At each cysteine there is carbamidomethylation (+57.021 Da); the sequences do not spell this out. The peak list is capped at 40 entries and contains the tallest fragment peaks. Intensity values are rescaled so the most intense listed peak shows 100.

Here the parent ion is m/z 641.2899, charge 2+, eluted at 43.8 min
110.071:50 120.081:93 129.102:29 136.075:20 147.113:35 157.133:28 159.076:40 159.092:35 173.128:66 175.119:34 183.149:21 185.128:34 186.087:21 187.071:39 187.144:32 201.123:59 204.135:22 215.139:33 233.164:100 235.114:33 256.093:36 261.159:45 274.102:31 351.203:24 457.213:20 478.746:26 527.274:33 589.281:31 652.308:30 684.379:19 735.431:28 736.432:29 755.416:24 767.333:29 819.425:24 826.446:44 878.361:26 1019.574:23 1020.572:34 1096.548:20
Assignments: y1 +K = 147.11; y2 +G = 204.14; y3 +F = 351.20; y5 +WD = 652.31; y6 +D = 767.33; b2 +DA = 187.07; b3 +S = 274.10; y1-H2O = 129.10; y7-NH3 = 878.36; b3-H2O = 256.09; a2 = 159.08; F immonium = 120.08; W immonium = 159.09
Rank 1: DASLQDWDFGK
P(correct): 0.99
Mods: none | Monoisotopic mass: 1280.5673 Da | Error: -1.6 ppm | Intensity explained: 33% | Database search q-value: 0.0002 | Source protein: Tankyrase 1 binding protein 1 (TNKS1BP1, A0A3Q1N4H7)

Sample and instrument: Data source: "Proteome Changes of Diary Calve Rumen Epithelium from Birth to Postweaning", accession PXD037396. Species of origin: Bos taurus. Sample conditions: strain: Holstein; material: rumen epithelium. Proteins were cut into peptides with trypsin. The fragmentation method was HCD, and the measurements were made on Q Exactive HF.